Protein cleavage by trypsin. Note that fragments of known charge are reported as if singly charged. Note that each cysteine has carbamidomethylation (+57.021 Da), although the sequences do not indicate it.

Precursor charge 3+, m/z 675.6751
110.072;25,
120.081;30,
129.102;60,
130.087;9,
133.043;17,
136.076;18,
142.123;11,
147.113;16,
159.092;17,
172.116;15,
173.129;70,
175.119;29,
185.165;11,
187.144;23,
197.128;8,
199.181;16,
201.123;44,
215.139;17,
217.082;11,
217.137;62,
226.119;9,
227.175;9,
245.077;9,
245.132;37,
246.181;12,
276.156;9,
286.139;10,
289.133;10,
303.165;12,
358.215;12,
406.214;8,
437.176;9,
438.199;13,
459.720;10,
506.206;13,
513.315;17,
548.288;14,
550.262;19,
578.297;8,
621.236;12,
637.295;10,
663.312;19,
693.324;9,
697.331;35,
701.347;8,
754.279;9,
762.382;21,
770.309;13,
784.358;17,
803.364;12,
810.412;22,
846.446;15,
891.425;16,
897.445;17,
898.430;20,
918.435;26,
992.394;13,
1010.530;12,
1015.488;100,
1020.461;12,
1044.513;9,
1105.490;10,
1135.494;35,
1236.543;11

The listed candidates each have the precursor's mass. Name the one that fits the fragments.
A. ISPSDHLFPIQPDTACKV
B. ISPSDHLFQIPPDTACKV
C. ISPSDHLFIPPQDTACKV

C, that is, ISPSDHLFIPPQDTACKV. Matching b and y ions: 10 for A, 8 for B and 12 for C.

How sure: 0.99
Ion assignments: 110.072 imm. H, 120.081 imm. F, 133.043 imm. C(cam), 173.129 a2, 201.123 b2, 246.181 y2, 358.215 FIP internal, 406.214 y3, 437.176 PSDH internal, 438.199 PPQD internal, 459.720 y8++, 550.262 PSDHL internal, 578.297 y5, 637.295 b6, 693.324 y6, 697.331 PSDHLF internal, 803.364 y7-H2O, 810.412 b15++, 897.445 b8, 918.435 y8, 1010.530 b9, 1015.488 y9